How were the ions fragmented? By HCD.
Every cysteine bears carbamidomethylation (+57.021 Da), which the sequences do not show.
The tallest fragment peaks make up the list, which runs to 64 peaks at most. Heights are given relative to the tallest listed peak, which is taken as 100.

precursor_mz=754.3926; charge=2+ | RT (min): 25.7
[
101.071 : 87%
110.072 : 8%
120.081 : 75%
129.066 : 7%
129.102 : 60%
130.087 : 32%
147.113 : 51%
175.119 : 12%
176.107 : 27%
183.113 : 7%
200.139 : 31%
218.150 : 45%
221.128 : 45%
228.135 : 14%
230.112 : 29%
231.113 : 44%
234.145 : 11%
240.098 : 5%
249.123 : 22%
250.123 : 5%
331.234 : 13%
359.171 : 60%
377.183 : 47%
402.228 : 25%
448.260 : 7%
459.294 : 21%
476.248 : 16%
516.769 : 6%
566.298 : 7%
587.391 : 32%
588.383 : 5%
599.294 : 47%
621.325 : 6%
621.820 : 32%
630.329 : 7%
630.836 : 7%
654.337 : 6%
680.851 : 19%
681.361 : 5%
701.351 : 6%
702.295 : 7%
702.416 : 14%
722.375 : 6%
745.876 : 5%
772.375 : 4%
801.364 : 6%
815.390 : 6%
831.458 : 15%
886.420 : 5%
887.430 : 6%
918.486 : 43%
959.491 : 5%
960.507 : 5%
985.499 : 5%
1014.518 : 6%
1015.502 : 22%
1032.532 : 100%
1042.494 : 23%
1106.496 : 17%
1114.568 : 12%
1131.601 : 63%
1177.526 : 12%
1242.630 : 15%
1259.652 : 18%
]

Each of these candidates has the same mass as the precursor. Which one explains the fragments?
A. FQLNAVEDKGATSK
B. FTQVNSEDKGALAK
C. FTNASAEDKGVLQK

FTQVNSEDKGALAK (B).

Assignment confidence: confident
Peak labels: 101.071 (imm. Q), 120.081 (imm. F), 129.066 (internal-GA), 129.102 (y1-H2O), 130.087 (y1-NH3), 147.113 (y1), 200.139 (y2-H2O), 218.150 (y2), 221.128 (a2), 228.135 (internal-QV), 230.112 (internal-TQ), 231.113 (b2-H2O), 249.123 (b2), 331.234 (y3), 359.171 (b3-H2O), 377.183 (b3), 459.294 (y5), 476.248 (b4), 516.769 (y10++), 566.298 (y11++), 587.391 (y6), 621.325 (y12-H2O++), 621.820 (y12-NH3++), 630.329 (y12++), 630.836 (y12++ 13C), 680.851 (y13++), 702.416 (y7), 745.876 (p-NH3++), 831.458 (y8), 918.486 (y9), 1014.518 (y10-H2O), 1015.502 (y10-NH3), 1032.532 (y10), 1106.496 (b10), 1114.568 (y11-NH3), 1131.601 (y11), 1177.526 (b11), 1242.630 (y12-NH3), 1259.652 (y12)